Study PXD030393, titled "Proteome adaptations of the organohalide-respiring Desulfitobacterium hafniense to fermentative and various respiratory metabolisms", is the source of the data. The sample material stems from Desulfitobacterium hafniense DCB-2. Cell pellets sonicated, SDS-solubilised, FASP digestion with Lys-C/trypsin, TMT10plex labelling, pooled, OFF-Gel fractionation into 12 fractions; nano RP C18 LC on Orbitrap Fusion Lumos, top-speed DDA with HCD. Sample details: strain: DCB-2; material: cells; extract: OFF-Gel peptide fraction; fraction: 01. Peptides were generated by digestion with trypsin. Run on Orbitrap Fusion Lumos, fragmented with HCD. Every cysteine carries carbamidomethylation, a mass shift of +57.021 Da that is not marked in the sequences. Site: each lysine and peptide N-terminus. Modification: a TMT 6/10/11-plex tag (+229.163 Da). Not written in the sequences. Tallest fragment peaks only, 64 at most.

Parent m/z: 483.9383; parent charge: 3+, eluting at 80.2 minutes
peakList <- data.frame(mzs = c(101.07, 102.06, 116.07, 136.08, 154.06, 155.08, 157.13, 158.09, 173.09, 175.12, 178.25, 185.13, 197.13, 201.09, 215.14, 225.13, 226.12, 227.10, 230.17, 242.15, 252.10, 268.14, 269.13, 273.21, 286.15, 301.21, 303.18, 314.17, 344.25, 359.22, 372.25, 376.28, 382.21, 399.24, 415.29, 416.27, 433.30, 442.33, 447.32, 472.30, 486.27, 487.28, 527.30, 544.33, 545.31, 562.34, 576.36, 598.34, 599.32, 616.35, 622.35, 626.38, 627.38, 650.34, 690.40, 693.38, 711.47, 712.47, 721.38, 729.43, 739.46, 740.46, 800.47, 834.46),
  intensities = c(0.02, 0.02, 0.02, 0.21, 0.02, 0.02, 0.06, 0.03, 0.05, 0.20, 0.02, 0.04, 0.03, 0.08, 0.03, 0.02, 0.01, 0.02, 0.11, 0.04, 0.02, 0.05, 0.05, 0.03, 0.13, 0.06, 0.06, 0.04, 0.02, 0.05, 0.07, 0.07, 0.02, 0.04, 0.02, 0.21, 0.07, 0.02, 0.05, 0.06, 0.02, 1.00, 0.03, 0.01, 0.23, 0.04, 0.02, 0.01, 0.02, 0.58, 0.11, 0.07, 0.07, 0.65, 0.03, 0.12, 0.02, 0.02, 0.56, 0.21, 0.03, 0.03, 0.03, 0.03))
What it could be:
#1 AADYAIAEIQR (confidence 99%)
Precursor mass error: +7.2 ppm
Bond coverage: 10 of 10
Source protein: 60 kDa chaperonin (Dhaf_0735, B8FW13)
Precursor neutral mass: 1448.793 Da
Stretches of unproven order: none
Assignments: 101.07 = imm. Q, 102.06 = imm. E, 136.08 = imm. Y, 157.13 = int(AI-CO), 158.09 = y1-NH3, 173.09 = int(AE-CO), 175.12 = y1, 185.13 = int(AI), 201.09 = int(AE), 230.17 = tag ion, 242.15 = int(IQ), 273.21 = a1, 286.15 = y2-NH3, 301.21 = b1, 303.18 = y2, 314.17 = int(IAE), 344.25 = a2, 372.25 = b2, 399.24 = y3-NH3, 416.27 = y3, 487.28 = b3, 527.30 = y4-H2O, 545.31 = y4, 598.34 = y5-H2O, 599.32 = y5-NH3, 616.35 = y5, 622.35 = a4, 650.34 = b4, 693.38 = a5, 721.38 = b5, 729.43 = y6, 800.47 = y7, 834.46 = b6